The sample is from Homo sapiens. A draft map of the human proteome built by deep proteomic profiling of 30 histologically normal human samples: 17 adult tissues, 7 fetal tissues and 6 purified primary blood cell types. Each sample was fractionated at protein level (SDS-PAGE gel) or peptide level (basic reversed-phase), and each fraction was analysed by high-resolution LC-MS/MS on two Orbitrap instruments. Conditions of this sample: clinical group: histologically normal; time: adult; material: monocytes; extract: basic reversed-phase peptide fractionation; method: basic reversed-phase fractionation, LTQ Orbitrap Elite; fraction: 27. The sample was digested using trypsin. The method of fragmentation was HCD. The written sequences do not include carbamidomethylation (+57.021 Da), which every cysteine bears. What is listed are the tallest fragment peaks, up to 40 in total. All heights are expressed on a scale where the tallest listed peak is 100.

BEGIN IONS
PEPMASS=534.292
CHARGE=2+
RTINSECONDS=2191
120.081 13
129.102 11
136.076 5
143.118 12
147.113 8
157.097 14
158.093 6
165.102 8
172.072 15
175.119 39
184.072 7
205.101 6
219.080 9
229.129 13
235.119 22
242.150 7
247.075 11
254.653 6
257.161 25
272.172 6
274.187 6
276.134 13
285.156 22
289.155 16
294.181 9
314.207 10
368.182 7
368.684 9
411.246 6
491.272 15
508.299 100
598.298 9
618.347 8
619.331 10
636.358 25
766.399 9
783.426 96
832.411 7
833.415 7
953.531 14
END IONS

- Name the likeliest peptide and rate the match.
  [Carbamyl]-AGIFQPHVR
Estimated probability: 99%

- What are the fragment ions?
  120.081: imm(F); 158.093: y1-NH3; 172.072: b2; 175.119: y1; 235.119: internal PH; 254.653: y4(2+); 257.161: a3; 274.187: y2; 276.134: internal FQ; 285.156: b3; 411.246: y3; 491.272: y4-NH3; 508.299: y4; 619.331: y5-NH3; 636.358: y5; 766.399: y6-NH3; 783.426: y6; 953.531: y8

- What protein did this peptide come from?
  Nuclear pore complex protein Nup155 (NUP155, O75694), residues 154 to 162.

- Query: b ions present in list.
  b2 and b3.

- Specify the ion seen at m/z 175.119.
  You are looking at y1 at m/z 175.119, which corresponds to the last residue (R), charge 1+.